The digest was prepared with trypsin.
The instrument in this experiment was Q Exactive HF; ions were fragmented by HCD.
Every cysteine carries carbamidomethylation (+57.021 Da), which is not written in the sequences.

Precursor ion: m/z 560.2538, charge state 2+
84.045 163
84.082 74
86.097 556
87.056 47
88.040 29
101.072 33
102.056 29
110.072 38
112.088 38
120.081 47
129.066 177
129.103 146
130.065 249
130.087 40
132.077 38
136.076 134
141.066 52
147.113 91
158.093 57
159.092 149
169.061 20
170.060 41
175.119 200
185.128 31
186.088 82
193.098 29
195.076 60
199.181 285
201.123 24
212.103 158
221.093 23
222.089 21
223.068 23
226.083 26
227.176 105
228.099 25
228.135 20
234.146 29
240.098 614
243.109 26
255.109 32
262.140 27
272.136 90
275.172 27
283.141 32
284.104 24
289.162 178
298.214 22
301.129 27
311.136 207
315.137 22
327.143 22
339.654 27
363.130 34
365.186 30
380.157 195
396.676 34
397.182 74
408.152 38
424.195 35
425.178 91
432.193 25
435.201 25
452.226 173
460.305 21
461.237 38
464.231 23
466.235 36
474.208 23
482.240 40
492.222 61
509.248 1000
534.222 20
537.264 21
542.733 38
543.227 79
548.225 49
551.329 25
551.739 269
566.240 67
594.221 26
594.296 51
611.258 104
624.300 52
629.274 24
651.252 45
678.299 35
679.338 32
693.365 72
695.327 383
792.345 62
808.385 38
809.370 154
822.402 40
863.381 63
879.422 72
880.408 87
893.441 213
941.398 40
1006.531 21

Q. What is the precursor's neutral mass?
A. By the relation M = (m/z − 1.00728) × 2, M is 1118.493 Da.

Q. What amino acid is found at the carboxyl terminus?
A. R (arginine).

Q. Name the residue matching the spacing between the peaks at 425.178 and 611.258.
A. They sit 186.080 apart, and that matches tryptophan (W) (residue mass 186.079).

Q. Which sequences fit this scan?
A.
1. (-17.03)-QQANWGYNR	99%

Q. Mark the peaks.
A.
175.119: y1
289.162: y2
452.226: y3
509.248: y4
695.327: y5
809.370: y6
880.408: y7
240.098: b2
311.136: b3
425.178: b4
611.258: b5
158.093: y1-17
272.136: y2-17
435.201: y3-17
492.222: y4-17
678.299: y5-17
339.654: y5-17(2+)
792.345: y6-17
396.676: y6-17(2+)
863.381: y7-17
432.193: y7-17(2+)
222.089: b2-18
408.152: b4-17
651.252: b6-17
84.045: a1
212.103: a2
283.141: a3
397.182: a4
551.739: prec-17(2+)
186.088: int(AN)
193.098: int(GY-28)
221.093: int(GY)
301.129: int(NW)
87.056: imm N
101.072: imm Q
112.088: imm R-17
136.076: imm Y
159.092: imm W
Likely co-fragmented peptide: IIAEVGATSMK [z=2] - y1 147.113, b2 227.176, b3 298.214, y3 365.186, y4 466.235, y6 594.296, y7 693.365, y8 822.402, y9 893.441, y10 1006.531